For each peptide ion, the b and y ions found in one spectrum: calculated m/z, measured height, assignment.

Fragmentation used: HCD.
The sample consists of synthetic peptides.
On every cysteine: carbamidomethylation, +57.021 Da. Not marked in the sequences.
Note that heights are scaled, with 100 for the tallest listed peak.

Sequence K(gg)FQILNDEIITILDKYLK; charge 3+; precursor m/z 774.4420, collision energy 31
[1577.879,4.0] "y_13+",
[1463.836,3.0] "y_12+",
[1429.769,3.0] "b_11+",
[1348.809,3.0] "y_11+",
[1328.721,5.0] "b_10+",
[1219.766,12.0] "y_10+",
[1215.637,37.0] "b_9+",
[1106.682,66.0] "y_9+",
[1102.553,59.0] "b_8+",
[1088.107,5.0] "b_17++",
[1040.090,15.0] "y_17++",
[1031.565,7.0] "b_16++",
[993.598,100.0] "y_8+",
[973.510,14.0] "b_7+",
[966.556,41.0] "y_16++",
[902.527,30.0] "y_15++",
[892.550,36.0] "y_7+",
[858.483,7.0] "b_6+",
[845.985,29.0] "y_14++",
[789.443,18.0] "y_13++",
[779.466,57.0] "y_6+",
[744.440,26.0] "b_5+",
[732.421,4.0] "y_12++",
[715.388,10.0] "b_11++",
[674.908,3.0] "y_11++",
[666.382,25.0] "y_5+",
[664.864,5.0] "b_10++",
[631.356,29.0] "b_4+",
[610.387,7.0] "y_10++",
[608.322,11.0] "b_9++",
[553.845,23.0] "y_9++",
[551.780,30.0] "b_8++",
[551.355,19.0] "y_4+",
[518.272,28.0] "b_3+",
[497.303,21.0] "y_8++",
[487.259,12.0] "b_7++",
[446.779,9.0] "y_7++",
[429.745,1.0] "b_6++",
[423.260,11.0] "y_3+",
[390.214,25.0] "b_2+",
[260.197,8.0] "y_2+",
[147.113,17.0] "y_1+"

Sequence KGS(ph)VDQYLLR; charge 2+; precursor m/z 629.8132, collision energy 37
[906.504,49.2] "y_7+",
[807.436,74.6] "y_6+",
[692.409,100.0] "y_5+",
[564.350,22.2] "y_4+",
[401.287,22.2] "y_3+",
[288.203,17.5] "y_2+",
[186.124,61.9] "b_2+",
[175.119,57.2] "y_1+"

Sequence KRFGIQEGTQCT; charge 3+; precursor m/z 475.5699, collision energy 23
[730.436,1.0] "b_6+",
[653.322,43.0] "b_11++",
[602.377,1.0] "b_5+",
[573.307,100.0] "b_10++",
[509.277,23.0] "b_9++",
[458.754,4.0] "b_8++",
[430.243,3.0] "b_7++",
[365.722,3.0] "b_6++",
[280.096,30.0] "y_2+",
[120.066,32.0] "y_1+"

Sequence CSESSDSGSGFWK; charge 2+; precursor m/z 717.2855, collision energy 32
[1273.533,29.0] "y_12+",
[1186.501,59.0] "y_11+",
[1057.458,100.0] "y_10+",
[970.427,70.0] "y_9+",
[883.394,56.0] "y_8+",
[768.367,72.0] "y_7+",
[681.336,32.0] "y_6+",
[624.314,12.0] "y_5+",
[537.282,26.0] "y_4+",
[480.261,15.0] "y_3+",
[464.145,18.0] "b_4+",
[377.113,55.0] "b_3+",
[333.192,66.0] "y_2+",
[248.070,77.0] "b_2+",
[147.113,61.0] "y_1+"

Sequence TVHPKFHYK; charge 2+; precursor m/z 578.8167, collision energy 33
[956.510,9.0] "y_7+",
[847.457,6.0] "b_7+",
[819.451,100.0] "y_6+",
[722.398,7.0] "y_5+",
[594.303,11.0] "y_4+",
[478.759,57.0] "y_7++",
[447.235,11.0] "y_3+",
[410.229,6.0] "y_6++",
[338.182,56.0] "b_3+",
[310.176,17.0] "y_2+",
[201.123,6.0] "b_2+",
[147.113,20.0] "y_1+"

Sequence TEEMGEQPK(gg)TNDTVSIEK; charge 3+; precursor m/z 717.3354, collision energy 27
[1345.696,30.0] "y_11+",
[1248.643,3.0] "y_10+",
[1024.976,3.0] "y_17++",
[1006.505,27.0] "y_9+",
[960.454,33.0] "y_16++",
[905.457,15.0] "y_8+",
[895.933,22.0] "y_15++",
[830.413,19.0] "y_14++",
[805.303,7.0] "b_7+",
[801.902,3.0] "y_13++",
[791.415,9.0] "y_7+",
[737.381,5.0] "y_12++",
[677.245,5.0] "b_6+",
[676.388,7.0] "y_6+",
[673.352,100.0] "y_11++",
[624.825,4.0] "y_10++",
[575.340,5.0] "y_5+",
[572.751,2.0] "b_9++",
[548.202,3.0] "b_5+",
[503.756,1.0] "y_9++",
[476.271,15.0] "y_4+",
[389.239,4.0] "y_3+",
[360.140,30.0] "b_3+",
[276.155,9.0] "y_2+",
[231.098,51.0] "b_2+",
[147.113,4.0] "y_1+"